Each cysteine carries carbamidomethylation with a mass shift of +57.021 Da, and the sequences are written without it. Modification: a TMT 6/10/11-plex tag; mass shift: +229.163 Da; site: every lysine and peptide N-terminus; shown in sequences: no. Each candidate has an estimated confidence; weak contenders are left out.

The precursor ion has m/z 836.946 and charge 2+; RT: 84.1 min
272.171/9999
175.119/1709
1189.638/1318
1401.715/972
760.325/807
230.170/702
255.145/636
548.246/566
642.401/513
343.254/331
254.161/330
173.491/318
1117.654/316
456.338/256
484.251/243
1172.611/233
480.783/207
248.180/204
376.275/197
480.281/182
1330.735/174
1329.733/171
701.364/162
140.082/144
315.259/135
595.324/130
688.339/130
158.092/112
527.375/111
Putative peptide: LIADFREDPDPR, confident
Modifications: only the fixed ones; Elemental formula: C71[13C]4H118N19[15N]O23; Share of listed intensity explained: 87%; Cleavages seen: 7 of 11; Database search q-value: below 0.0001; Observed mass: 1671.877 Da
Annotated peaks: [(158.092, "y1-NH3"), (175.119, "y1"), (230.170, "intact tag"), (254.161, "y2-H2O"), (255.145, "y2-NH3"), (272.171, "y2"), (315.259, "a1"), (343.254, "b1"), (456.338, "b2"), (484.251, "y4"), (527.375, "b3"), (548.246, "internal DFRE"), (595.324, "b8 2+"), (642.401, "b4"), (701.364, "b10 2+"), (1172.611, "b8-NH3"), (1189.638, "b8"), (1401.715, "b10")]

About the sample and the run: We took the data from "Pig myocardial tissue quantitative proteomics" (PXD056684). Organism: Sus scrofa domesticus. Experimental condition: strain: Large White; material: myocardial tissue. Digestion enzyme: trypsin. Instrument: Orbitrap Fusion, HCD.